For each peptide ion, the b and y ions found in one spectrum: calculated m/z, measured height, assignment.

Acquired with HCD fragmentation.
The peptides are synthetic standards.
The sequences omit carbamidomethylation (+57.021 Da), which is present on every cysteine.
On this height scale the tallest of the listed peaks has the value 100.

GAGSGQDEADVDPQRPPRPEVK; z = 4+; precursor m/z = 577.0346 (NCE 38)
129.066 15.8 = b2, 147.113 4.2 = y1, 186.087 12.3 = b3, 246.181 5.3 = y2, 273.119 3.7 = b4, 330.141 2.0 = b5, 401.903 9.4 = y10³⁺, 411.745 0.7 = y7²⁺, 440.246 0.6 = y11³⁺, 458.199 0.4 = b6,
472.277 2.5 = y4, 473.269 2.1 = y12³⁺, 489.796 0.7 = y8²⁺, 511.611 1.5 = y13³⁺, 535.290 1.6 = y14³⁺, 553.825 0.9 = y9²⁺, 573.226 1.0 = b7, 578.304 0.5 = y15³⁺, 602.352 100.0 = y10²⁺, 659.865 10.4 = y11²⁺,
709.399 16.1 = y12²⁺, 725.430 0.6 = y6, 766.913 18.2 = y13²⁺, 802.431 24.6 = y14²⁺, 822.483 7.6 = y7, 866.952 8.7 = y15²⁺, 888.333 0.6 = b10, 924.466 14.2 = y16²⁺, 988.495 0.6 = y17²⁺, 1017.006 0.9 = y18²⁺

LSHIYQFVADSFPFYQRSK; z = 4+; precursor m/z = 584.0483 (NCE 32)
147.113 15.9 = y1, 201.123 18.7 = b2, 234.145 3.7 = y2, 338.182 3.2 = b3, 371.698 10.3 = b6²⁺, 390.246 5.3 = y3, 445.232 5.0 = b7²⁺, 451.266 2.8 = b4, 463.248 100.0 = y7²⁺, 494.766 5.5 = b8²⁺,
518.305 20.7 = y4, 530.285 3.4 = b9²⁺, 536.782 16.3 = y8²⁺, 580.298 33.5 = y9²⁺, 614.330 7.7 = b5, 637.812 28.4 = y10²⁺, 673.330 86.9 = y11²⁺, 681.368 28.0 = y5, 722.865 19.3 = y12²⁺, 740.701 11.3 = y18³⁺,
742.388 35.1 = b6, 796.399 9.0 = y13²⁺, 828.436 20.5 = y6, 889.457 37.4 = b7, 925.489 95.2 = y7, 941.960 7.0 = y15²⁺, 988.525 4.3 = b8, 1072.557 4.7 = y8, 1159.589 3.5 = y9

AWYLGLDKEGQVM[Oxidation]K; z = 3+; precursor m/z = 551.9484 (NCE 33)
147.113 11.2 = y1, 258.124 100.0 = b2, 294.148 20.5 = y2, 393.217 6.5 = y3, 418.221 5.8 = y7²⁺, 421.187 11.9 = b3, 475.734 7.3 = y8²⁺, 521.275 1.8 = y4, 532.276 5.6 = y9²⁺, 534.271 1.1 = b4,
560.787 50.3 = y10²⁺, 578.297 11.3 = y5, 591.293 0.3 = b5, 617.329 36.2 = y11²⁺, 698.861 45.8 = y12²⁺, 704.377 0.3 = b6, 707.339 9.8 = y6, 791.900 2.3 = y13²⁺, 835.434 6.4 = y7, 950.461 9.4 = y8,
1063.545 1.5 = y9, 1120.567 13.3 = y10, 1233.651 1.5 = y11

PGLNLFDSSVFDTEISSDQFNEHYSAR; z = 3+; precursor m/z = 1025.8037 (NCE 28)
155.081 9.7 = b2, 175.119 32.3 = y1, 246.156 13.5 = y2, 268.166 13.4 = b3, 317.159 8.9 = y5²⁺, 333.188 54.8 = y3, 382.208 16.8 = b4, 438.702 10.9 = y7²⁺, 496.251 45.8 = y4, 512.236 16.9 = y8²⁺,
576.265 36.2 = y9²⁺, 633.310 39.2 = y5, 677.295 15.9 = y11²⁺, 720.811 56.7 = y12²⁺, 762.353 19.5 = y6, 777.353 65.7 = y13²⁺, 841.874 13.3 = y14²⁺, 844.420 31.0 = b8, 876.396 54.2 = y7, 892.398 39.0 = y15²⁺,
931.452 16.8 = b9, 949.911 23.0 = y16²⁺, 1023.445 85.7 = y17²⁺, 1023.464 85.7 = y8, 1030.520 35.7 = b10, 1072.980 19.0 = y18²⁺, 1116.496 52.0 = y19²⁺, 1151.523 36.8 = y9, 1177.589 17.6 = b11, 1266.550 28.2 = y10,
1292.616 20.4 = b12, 1353.582 43.3 = y11, 1440.614 100.0 = y12, 1522.706 29.2 = b14

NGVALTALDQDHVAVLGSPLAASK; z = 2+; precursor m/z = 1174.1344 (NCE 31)
147.113 9.0 = y1, 172.072 31.6 = b2, 234.145 36.7 = y2, 271.140 83.8 = b3, 305.182 42.8 = y3, 342.177 68.6 = b4, 376.219 48.8 = y4, 455.261 17.6 = b5, 489.303 5.2 = y5, 556.309 16.0 = b6,
586.356 100.0 = y6, 627.346 15.0 = b7, 673.388 21.4 = y7, 730.409 70.5 = y8, 740.430 8.0 = b8, 746.910 2.8 = y15²⁺, 752.891 3.5 = b15²⁺, 804.423 4.2 = y16²⁺, 809.433 2.2 = b16²⁺, 837.944 1.9 = b17²⁺,
843.493 63.3 = y9, 855.457 7.4 = b9, 860.965 8.7 = y17²⁺, 881.460 4.0 = b18²⁺, 896.484 13.6 = y18²⁺, 942.562 28.4 = y10, 947.007 17.4 = y19²⁺, 983.516 4.5 = b10, 986.529 2.4 = b20²⁺, 1003.549 13.5 = y20²⁺,
1013.599 54.6 = y11, 1039.068 22.2 = y21²⁺, 1088.602 3.9 = y22²⁺, 1098.543 7.8 = b11, 1112.667 20.2 = y12, 1117.113 3.0 = y23²⁺, 1235.601 27.8 = b12, 1249.726 28.4 = y13, 1334.670 25.7 = b13, 1364.753 12.8 = y14,
1405.707 22.4 = b14, 1492.812 14.8 = y15, 1504.775 29.1 = b15, 1607.839 23.5 = y16, 1617.859 18.0 = b16, 1674.881 4.9 = b17, 1720.923 12.1 = y17, 1761.913 8.9 = b18, 1791.960 13.9 = y18, 1893.008 11.0 = y19,
1972.050 2.3 = b20

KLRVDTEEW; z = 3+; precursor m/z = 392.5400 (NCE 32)
205.097 100.0 = y1, 306.695 16.2 = b5²⁺, 357.219 16.5 = b6²⁺, 398.287 16.7 = b3, 421.740 25.7 = b7²⁺, 486.261 9.5 = b8²⁺, 612.383 64.2 = b5, 713.430 13.2 = b6, 842.473 72.4 = b7

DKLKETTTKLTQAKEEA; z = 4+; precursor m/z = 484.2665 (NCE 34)
219.098 7.8 = y2, 243.158 8.1 = b4²⁺, 244.129 71.4 = b2, 307.679 27.3 = b5²⁺, 348.140 12.0 = y3, 349.201 9.2 = b9³⁺, 357.213 67.6 = b3, 358.203 19.4 = b6²⁺, 386.896 6.2 = b10³⁺, 388.693 7.2 = y7²⁺,
408.727 7.3 = b7²⁺, 420.578 14.3 = b11³⁺, 459.251 7.6 = b8²⁺, 463.265 9.4 = b12³⁺, 476.235 54.2 = y4, 485.308 27.6 = b4, 486.944 11.0 = b13³⁺, 509.282 29.9 = y9²⁺, 523.298 20.0 = b9²⁺, 526.618 27.3 = y14³⁺,
547.272 100.0 = y5, 559.806 42.2 = y10²⁺, 564.312 34.1 = y15³⁺, 572.656 14.6 = b15³⁺, 579.840 16.9 = b10²⁺, 610.330 44.2 = y11²⁺, 614.351 13.0 = b5, 615.670 9.6 = b16³⁺, 630.364 10.6 = b11²⁺, 660.854 34.7 = y12²⁺,
675.331 24.6 = y6, 715.398 11.5 = b6, 725.375 29.6 = y13²⁺, 729.912 28.0 = b13²⁺, 776.378 46.9 = y7, 789.423 17.7 = y14²⁺, 816.446 9.0 = b7, 889.463 23.7 = y8, 917.494 14.3 = b8, 1017.557 9.5 = y9

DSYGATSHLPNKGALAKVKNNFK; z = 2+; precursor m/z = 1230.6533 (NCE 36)
147.113 19.8 = y1, 203.066 12.3 = b2, 294.181 38.7 = y2, 408.224 46.6 = y3, 423.151 47.2 = b4, 494.188 37.7 = b5, 522.267 92.0 = y4, 650.362 63.2 = y5, 682.268 13.3 = b7, 749.430 38.0 = y6,
819.327 100.0 = b8, 877.525 22.3 = y7, 932.411 67.2 = b9, 948.562 16.9 = y8, 1061.647 12.6 = y9, 1189.705 12.1 = y11

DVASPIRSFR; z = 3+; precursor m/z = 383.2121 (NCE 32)
175.119 33.8 = y1, 215.103 9.4 = b2, 322.187 2.9 = y2, 388.232 13.9 = y6²⁺, 409.219 7.3 = y3, 431.748 14.8 = y7²⁺, 467.267 100.0 = y8²⁺

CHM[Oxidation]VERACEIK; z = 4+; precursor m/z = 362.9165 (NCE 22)
147.113 49.2 = y1, 260.197 81.1 = y2, 298.097 42.1 = b2, 388.708 64.6 = y6²⁺, 453.229 100.0 = y7²⁺, 502.763 53.5 = y8²⁺, 530.710 54.1 = b8²⁺, 595.231 46.8 = b9²⁺